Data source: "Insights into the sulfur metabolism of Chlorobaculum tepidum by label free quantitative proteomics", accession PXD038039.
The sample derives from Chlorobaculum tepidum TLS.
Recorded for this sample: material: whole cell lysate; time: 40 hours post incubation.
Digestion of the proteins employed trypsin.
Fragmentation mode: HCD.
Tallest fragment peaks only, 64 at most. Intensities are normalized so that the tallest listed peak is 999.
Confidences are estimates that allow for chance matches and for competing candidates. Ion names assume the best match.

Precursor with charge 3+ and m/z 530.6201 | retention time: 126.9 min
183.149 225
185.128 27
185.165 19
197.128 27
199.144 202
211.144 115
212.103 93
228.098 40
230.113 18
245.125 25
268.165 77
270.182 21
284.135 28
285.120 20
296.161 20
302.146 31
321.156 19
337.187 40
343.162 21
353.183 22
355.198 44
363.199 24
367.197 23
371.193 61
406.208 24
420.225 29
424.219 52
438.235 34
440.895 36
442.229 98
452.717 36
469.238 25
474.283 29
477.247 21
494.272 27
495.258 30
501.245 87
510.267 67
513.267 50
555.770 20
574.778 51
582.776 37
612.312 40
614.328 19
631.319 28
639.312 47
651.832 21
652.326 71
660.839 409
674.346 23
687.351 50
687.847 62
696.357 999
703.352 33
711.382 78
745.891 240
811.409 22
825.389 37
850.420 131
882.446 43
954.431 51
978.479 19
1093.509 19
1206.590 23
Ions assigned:
696.357  y11²⁺
660.839  y10²⁺
745.891  y12²⁺
183.149  PL-CO internal
199.144  b2
211.144  PL internal
268.165  VAP internal
652.326  y10-NH3²⁺
510.267  y4
687.847  y11-NH3²⁺
954.431  y7
687.351  y11-H2O²⁺
639.312  y5
612.312  y9²⁺
825.389  y6
440.895  y10³⁺
245.125  y2-NH3
363.199  y3
1206.590  y9-NH3
811.409  PLREWE internal
651.832  y10-H2O²⁺
270.182  b3
555.770  y8²⁺
1093.509  y8-NH3
614.328  b10²⁺
Proposed peptide: VVAPLREWEFTSR [99%]
PTMs: none
Elemental formula: C73H112N20O20
Calculated mass: 1588.8362 Da
Organism: Chlorobaculum tepidum